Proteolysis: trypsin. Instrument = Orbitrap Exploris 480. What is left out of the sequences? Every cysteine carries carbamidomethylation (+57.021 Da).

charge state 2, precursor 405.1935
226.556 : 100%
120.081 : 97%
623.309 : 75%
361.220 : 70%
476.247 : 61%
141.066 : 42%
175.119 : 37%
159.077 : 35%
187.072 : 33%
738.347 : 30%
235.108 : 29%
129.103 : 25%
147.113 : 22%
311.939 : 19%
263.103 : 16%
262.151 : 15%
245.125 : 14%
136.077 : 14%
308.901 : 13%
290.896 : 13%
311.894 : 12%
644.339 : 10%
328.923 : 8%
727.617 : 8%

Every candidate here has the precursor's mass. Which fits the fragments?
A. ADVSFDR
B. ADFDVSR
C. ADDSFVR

Answer: B (ADFDVSR).

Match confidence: 99%
Annotation: 120.081 immonium F; 159.077 a(2); 175.119 y(1); 187.072 b(2); 235.108 internal DF-CO; 245.125 y(2)-NH3; 262.151 y(2); 263.103 internal DF; 361.220 y(3); 476.247 y(4); 623.309 y(5); 738.347 y(6)